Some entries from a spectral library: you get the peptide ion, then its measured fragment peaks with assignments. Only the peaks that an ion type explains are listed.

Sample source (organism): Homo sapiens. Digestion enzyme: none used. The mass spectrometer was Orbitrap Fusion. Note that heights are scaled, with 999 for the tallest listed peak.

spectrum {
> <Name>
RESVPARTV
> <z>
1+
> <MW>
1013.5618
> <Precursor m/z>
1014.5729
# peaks
526.299 | 21 = y5-NH3
543.324 | 43 = y5
612.349 | 17 = a6
640.342 | 18 = b6
642.397 | 28 = y6
711.416 | 31 = y7-H2O
729.426 | 118 = y7
779.419 | 15 = b7-NH3
796.442 | 53 = b7
840.462 | 22 = y8-H2O
858.470 | 49 = y8
879.482 | 25 = b8-H2O
897.487 | 20 = b8
996.561 | 167 = precursor-H2O
997.544 | 999 = precursor-NH3
}
Est. probability: 0.99

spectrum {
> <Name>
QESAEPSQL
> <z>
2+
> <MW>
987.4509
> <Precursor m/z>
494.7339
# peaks
101.070 | 486 = a1
102.055 | 99 = Imm-E
132.102 | 374 = y1
157.097 | 105 = int PS-CO
159.076 | 62 = int SA
167.082 | 189 = int PS-H2O
185.092 | 98 = int PS
189.087 | 110 = int ES-CO
201.087 | 96 = int AE
217.082 | 132 = int ES
230.114 | 75 = a2
240.098 | 94 = b2-H2O
241.083 | 132 = b2-NH3
242.151 | 448 = y2-H2O
243.135 | 322 = y2-NH3
258.109 | 137 = b2
260.161 | 76 = y2
288.120 | 114 = int ESA
313.152 | 82 = int PSQ
327.131 | 104 = b3-H2O
328.115 | 251 = b3-NH3
330.166 | 78 = y3-NH3
345.141 | 104 = b3
398.168 | 437 = b4-H2O
399.153 | 319 = b4-NH3
416.179 | 156 = b4
427.219 | 109 = y4-NH3
527.209 | 999 = b5-H2O
545.221 | 550 = b5
}
Est. probability: 0.99

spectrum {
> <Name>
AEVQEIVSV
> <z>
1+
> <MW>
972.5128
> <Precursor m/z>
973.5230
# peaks
173.092 | 108 = a2
201.087 | 659 = b2
205.119 | 62 = y2
300.156 | 414 = b3
339.167 | 170 = int EVQ-H2O
342.203 | 87 = int EIV
353.183 | 169 = int QEI-H2O
357.177 | 734 = int EVQ
371.193 | 484 = int QEI
410.205 | 59 = b4-H2O
411.189 | 117 = b4-NH3
428.215 | 350 = b4
470.262 | 215 = int VQEI
486.221 | 133 = int EVQE
529.263 | 159 = a5
539.247 | 201 = b5-H2O
540.231 | 119 = b5-NH3
557.258 | 999 = b5
642.347 | 123 = a6
652.332 | 119 = b6-H2O
670.342 | 284 = b6
}
Est. probability: 0.99

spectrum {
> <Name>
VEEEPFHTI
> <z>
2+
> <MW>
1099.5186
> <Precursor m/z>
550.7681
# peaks
102.055 | 192 = Imm-E
110.071 | 357 = Imm-H
120.081 | 95 = Imm-F
132.102 | 36 = y1
201.124 | 999 = a2
229.118 | 560 = b2
231.098 | 74 = int EE-CO
233.150 | 54 = y2
239.114 | 186 = int HT
241.082 | 172 = int EE-H2O
257.140 | 44 = int FH-CO
259.093 | 164 = int EE
285.135 | 122 = int FH
298.663 | 49 = y5-H2O++
307.669 | 109 = y5++
352.198 | 513 = y3-H2O
358.162 | 90 = b3
370.209 | 455 = y3
382.188 | 302 = int PFH
483.235 | 190 = int PFHT
499.267 | 112 = y4-H2O
511.228 | 48 = int EPFH
517.278 | 100 = y4
596.319 | 387 = y5-H2O
614.331 | 717 = y5
725.362 | 233 = y6-H2O
743.373 | 82 = y6
854.405 | 315 = y7-H2O
872.416 | 237 = y7
983.449 | 225 = y8-H2O
1001.458 | 212 = y8
}
Est. probability: 0.99

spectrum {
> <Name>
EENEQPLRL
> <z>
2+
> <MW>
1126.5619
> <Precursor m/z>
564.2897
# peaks
102.055 | 81 = a1
216.098 | 40 = int EN-CO
226.083 | 69 = int EN-H2O
231.098 | 106 = a2
241.082 | 125 = b2-H2O
244.093 | 89 = int EN
259.092 | 37 = b2
271.177 | 38 = y2-NH3
288.203 | 123 = y2
355.125 | 185 = b3-H2O
356.109 | 19 = b3-NH3
367.245 | 81 = int PLR
372.152 | 37 = int NEQ
373.136 | 38 = b3
401.287 | 43 = y3
481.314 | 62 = y4-NH3
484.169 | 100 = b4-H2O
498.341 | 999 = y4
609.372 | 105 = y5-NH3
626.400 | 328 = y5
737.432 | 65 = y6-H2O
755.443 | 173 = y6
852.460 | 55 = y7-NH3
869.484 | 407 = y7
981.508 | 17 = y8-NH3
998.524 | 26 = y8
}
Est. probability: 0.99